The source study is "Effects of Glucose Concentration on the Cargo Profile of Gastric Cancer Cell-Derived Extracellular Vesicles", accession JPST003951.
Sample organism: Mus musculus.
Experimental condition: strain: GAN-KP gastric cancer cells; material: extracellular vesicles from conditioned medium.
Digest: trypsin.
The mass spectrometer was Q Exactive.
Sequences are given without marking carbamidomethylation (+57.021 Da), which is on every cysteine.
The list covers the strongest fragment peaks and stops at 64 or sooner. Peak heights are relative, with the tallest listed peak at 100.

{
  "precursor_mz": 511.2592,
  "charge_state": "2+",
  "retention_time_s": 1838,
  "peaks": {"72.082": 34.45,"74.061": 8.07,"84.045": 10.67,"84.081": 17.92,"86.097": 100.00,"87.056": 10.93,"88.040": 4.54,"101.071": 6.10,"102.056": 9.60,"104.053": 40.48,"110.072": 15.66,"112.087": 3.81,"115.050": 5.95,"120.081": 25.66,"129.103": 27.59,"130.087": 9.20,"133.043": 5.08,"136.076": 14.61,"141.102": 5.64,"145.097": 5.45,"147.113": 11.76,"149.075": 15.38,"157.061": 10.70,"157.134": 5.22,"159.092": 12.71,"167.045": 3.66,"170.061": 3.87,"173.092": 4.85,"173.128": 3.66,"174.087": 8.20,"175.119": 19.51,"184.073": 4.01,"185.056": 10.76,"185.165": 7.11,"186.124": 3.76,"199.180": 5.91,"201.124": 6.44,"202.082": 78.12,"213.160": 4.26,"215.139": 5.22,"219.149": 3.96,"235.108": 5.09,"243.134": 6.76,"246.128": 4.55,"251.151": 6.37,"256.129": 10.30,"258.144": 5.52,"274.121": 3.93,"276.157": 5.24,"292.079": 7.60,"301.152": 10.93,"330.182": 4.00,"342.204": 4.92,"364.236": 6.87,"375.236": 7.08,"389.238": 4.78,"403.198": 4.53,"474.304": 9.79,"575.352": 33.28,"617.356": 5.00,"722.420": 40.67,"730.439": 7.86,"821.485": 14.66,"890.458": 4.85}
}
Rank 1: MCLVEIEK - 99%
PTMs: only the fixed ones; Monoisotopic mass: 1020.4984 Da; Order not fixed by the main ion series: V4-E5
Peaks accounted for: 72.082: imm V; 84.045: imm E-H2O; 84.081: imm K-NH3; 86.097: imm L/I; 102.056: imm E; 104.053: imm M; 129.103: y1-H2O; 130.087: y1-NH3; 133.043: imm C(cam); 147.113: y1; 258.144: y2-H2O; 276.157: y2; 292.079: b2; 342.204: int LVE; 389.238: y3; 617.356: y5; 730.439: y6; 890.458: y7